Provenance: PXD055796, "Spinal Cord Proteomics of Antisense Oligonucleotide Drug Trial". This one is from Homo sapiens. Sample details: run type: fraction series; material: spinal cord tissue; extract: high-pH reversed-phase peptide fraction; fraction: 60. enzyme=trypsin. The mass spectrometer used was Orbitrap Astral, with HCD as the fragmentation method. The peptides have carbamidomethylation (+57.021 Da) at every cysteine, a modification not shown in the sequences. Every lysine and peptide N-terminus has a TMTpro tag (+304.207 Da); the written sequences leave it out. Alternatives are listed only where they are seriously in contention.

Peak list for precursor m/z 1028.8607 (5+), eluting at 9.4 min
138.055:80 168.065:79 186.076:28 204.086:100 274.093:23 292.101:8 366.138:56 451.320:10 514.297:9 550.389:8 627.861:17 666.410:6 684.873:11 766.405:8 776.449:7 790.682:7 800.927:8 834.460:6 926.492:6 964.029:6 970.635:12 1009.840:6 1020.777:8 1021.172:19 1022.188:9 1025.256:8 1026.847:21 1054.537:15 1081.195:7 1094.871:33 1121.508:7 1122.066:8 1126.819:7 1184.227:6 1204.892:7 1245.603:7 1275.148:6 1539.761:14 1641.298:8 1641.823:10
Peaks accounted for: 451.320 is y1, 550.389 is y2, 926.492 is y5, 776.449 is b5, 684.873 is b10(2+), 766.405 is b11(2+), 138.055 is HexNAc fragment oxonium, 168.065 is HexNAc-2H2O oxonium, 186.076 is HexNAc-H2O oxonium, 204.086 is HexNAc oxonium, 274.093 is NeuAc-H2O oxonium, 292.101 is NeuAc oxonium, 366.138 is HexHexNAc oxonium, 1026.847 is Y0(3+), 1539.761 is Y0(2+), 1641.298 is Y1(2+)
Suggested sequence: DGSIVIHNLDYSDN[Glycan:HexNAc4Hex5Fuc1NeuAc1]GTFTCDVK with an M+2 precursor
Match probability: 0.90
Theoretical neutral mass: 5137.2610 Da | Share of listed intensity explained: 67% | Cleavages seen: 6 of 21 | Precursor neutral mass: 5139.267 Da (M+2 peak)